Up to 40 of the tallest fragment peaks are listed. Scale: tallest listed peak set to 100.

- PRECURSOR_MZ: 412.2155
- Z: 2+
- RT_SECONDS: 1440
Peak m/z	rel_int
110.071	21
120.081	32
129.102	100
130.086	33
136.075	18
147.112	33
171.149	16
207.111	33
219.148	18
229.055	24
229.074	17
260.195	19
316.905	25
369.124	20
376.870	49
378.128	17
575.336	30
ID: TM[Oxidation]ESVLK (firm)
Elemental formula: C34H62N8O13S
Error: +0.9 ppm
Bonds covered: 4 of 6
Residues whose order the peaks leave open: T1-M2, S4-V5
Peak identities: {"129.10": "y1-H2O", "130.09": "y1-NH3", "147.11": "y1", "260.20": "y2", "378.13": "b3", "575.34": "y5"}

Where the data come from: The specimen is from Vibrio cholerae O1 biovar El Tor str. N16961. The digesting enzyme was trypsin. Fragment spectra were generated by HCD and measured on Q Exactive Plus.